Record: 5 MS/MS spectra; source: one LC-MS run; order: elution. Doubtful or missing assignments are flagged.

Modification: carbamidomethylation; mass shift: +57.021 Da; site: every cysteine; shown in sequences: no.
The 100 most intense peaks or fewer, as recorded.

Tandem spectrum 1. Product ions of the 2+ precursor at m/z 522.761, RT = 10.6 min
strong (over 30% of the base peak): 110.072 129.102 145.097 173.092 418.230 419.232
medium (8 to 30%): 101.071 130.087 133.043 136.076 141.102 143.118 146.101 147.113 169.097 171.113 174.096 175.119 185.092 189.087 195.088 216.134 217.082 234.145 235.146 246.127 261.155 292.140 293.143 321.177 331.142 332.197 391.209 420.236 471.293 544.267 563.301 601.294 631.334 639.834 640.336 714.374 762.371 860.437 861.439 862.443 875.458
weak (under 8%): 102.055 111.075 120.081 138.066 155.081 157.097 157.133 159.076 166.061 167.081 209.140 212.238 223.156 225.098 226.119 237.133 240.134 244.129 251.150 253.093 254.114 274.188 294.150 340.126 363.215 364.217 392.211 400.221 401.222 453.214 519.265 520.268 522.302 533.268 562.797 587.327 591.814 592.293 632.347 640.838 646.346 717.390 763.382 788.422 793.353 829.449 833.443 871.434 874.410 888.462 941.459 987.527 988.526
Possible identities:
1. VACLGPN(+0.98)GAGK - 0.85
Protein: [NU+] prion formation protein 1 (NEW1, Q08972)
Identified fragments: y1 (147.113), y4 (332.197), y6 (544.267), y7 (601.294), y8 (714.374), y9 (874.410), b2 (171.113), b3 (331.142), y1-18 (129.102), y1-17 (130.087), a2 (143.118), immonium C(cam) (133.043)

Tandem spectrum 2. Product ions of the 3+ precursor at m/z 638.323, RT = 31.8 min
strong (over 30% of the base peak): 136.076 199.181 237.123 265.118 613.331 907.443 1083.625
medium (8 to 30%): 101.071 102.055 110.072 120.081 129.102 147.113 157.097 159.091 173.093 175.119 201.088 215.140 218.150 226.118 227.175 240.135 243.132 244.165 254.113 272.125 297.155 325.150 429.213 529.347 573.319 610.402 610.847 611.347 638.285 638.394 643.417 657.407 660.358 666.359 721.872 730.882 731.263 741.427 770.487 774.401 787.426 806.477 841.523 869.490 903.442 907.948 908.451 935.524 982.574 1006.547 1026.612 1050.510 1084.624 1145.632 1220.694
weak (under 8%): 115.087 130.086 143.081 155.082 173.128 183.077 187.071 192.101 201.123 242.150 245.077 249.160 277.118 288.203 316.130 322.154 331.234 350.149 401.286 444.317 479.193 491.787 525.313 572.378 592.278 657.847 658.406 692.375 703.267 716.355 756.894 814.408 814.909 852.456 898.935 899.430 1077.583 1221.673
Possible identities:
1. VGEDEYHGGQALQQLIR - 0.99
Protein: Ribosome-associated complex subunit SSZ1 (SSZ1, P38788) | Cleavage: one end was not made by the enzyme
Identified fragments: y1 (175.119), y2 (288.203), y3 (401.286), y4 (529.347), y5 (657.407), y6 (770.487), y7 (841.523), y9 (1026.612), y10 (1083.625), y11 (1220.694), y11^2+ (610.847), y12^2+ (692.375), y13^2+ (756.894), y14^2+ (814.408), y16^2+ (907.443), b2 (157.097), y16-17^2+ (898.935), a2 (129.102), immonium Q (101.071), immonium E (102.055), immonium H (110.072), immonium Y (136.076), y11^2+ isotope (611.347), y5 isotope (658.406), y14^2+ isotope (814.909), y16-17^2+ isotope (899.430), y16^2+ isotope (907.948), y16^2+ 2nd isotope (908.451), y10 isotope (1084.624)

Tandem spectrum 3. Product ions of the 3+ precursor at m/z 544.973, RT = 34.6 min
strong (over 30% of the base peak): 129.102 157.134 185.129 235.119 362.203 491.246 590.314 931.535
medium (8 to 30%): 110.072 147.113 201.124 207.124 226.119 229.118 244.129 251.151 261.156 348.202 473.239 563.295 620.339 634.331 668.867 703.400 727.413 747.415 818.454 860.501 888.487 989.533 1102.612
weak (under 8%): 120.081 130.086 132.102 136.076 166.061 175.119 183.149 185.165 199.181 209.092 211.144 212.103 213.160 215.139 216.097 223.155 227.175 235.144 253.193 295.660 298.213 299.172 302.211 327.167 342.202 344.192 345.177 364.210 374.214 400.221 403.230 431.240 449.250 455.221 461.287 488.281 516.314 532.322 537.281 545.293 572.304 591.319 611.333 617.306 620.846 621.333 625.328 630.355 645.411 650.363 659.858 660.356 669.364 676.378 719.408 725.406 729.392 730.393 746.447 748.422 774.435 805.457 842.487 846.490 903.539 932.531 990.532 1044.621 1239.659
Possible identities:
1. GVIVHDIATPNLIDR - 0.75
Identified fragments: y1 (175.119), y3 (403.230), y4 (516.314), y5 (630.355), y6 (727.413), y6^2+ (364.210), b6 (621.333), b8 (805.457), y13-17^2+ (730.393), b9-18 (888.487), a2 (129.102), immonium H (110.072)

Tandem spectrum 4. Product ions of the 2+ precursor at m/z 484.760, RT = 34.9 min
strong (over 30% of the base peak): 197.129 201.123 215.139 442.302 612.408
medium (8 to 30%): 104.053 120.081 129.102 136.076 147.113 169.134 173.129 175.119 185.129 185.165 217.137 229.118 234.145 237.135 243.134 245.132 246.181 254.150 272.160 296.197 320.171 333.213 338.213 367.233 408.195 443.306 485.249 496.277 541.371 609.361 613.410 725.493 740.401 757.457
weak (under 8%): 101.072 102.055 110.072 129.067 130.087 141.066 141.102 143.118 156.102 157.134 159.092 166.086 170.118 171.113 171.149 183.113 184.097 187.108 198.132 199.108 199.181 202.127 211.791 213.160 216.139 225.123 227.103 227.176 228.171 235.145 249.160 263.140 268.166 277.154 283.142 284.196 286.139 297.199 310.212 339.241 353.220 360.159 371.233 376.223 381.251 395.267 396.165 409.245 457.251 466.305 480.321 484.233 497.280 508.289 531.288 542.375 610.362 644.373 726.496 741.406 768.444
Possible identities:
1. DLMLYVSK - 0.99
Protein: Elongation factor 2 (EFT1, P32324) | Cleavage: one end was not made by the enzyme
Identified fragments: y1 (147.113), y2 (234.145), y3 (333.213), y4 (496.277), y5 (609.361), y6 (740.401), b2 (229.118), b3 (360.159), y1-18 (129.102), y1-17 (130.087), a2 (201.123), internal-LYV (376.223), internal-MLY (408.195), immonium M (104.053), immonium Y (136.076), a2 isotope (202.127), y4 isotope (497.280), y5 isotope (610.362), y6 isotope (741.406)

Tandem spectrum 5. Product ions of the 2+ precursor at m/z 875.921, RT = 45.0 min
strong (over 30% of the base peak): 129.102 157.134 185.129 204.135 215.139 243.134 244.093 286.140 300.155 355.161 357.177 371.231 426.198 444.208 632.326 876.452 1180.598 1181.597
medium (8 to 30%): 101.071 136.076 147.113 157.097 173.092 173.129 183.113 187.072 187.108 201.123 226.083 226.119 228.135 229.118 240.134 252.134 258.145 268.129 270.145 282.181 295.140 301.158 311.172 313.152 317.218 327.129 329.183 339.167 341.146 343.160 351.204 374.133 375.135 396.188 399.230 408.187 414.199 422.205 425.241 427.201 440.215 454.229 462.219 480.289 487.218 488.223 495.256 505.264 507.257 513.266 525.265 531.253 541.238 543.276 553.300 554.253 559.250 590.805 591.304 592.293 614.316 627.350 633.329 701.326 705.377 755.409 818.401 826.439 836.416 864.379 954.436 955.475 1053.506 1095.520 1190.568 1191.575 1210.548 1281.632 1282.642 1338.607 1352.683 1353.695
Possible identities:
1. AILDGADCVMLSGETAK - 0.90
Protein: Pyruvate kinase 1 (CDC19, P00549) | Cleavage: one end was not made by the enzyme
Identified fragments: y1 (147.113), y5 (505.264), y6 (592.293), y7 (705.377), y8 (836.416), y10 (1095.520), y11 (1210.548), y13 (1338.607), b2 (185.129), y1-18 (129.102), y2-17 (201.123), y8-18 (818.401), a2 (157.134)

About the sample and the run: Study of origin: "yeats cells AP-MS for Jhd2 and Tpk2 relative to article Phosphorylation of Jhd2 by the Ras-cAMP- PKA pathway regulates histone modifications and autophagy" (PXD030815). The sample analysed here came from Saccharomyces cerevisiae. Yeast grown in YPD to OD600 1.0; bead-beater lysis; anti-FLAG or IgG bead pull-down of tagged bait; on-bead reduction, alkylation, trypsin digestion; C18 desalting; nanoLC (PepMap C18, 70 min gradient) on Q Exactive HF, DDA; Proteome Discoverer search with phosphosites. Sample conditions: material: affinity-purified protein complexes from cell lysate; medium: YPD rich medium; time: grown to OD600 1.0; extract: anti-FLAG or IgG bead affinity purification, on-bead trypsin digest. Proteins were subjected to digestion with trypsin. The instrument in this experiment was Q Exactive HF; ions were fragmented by HCD.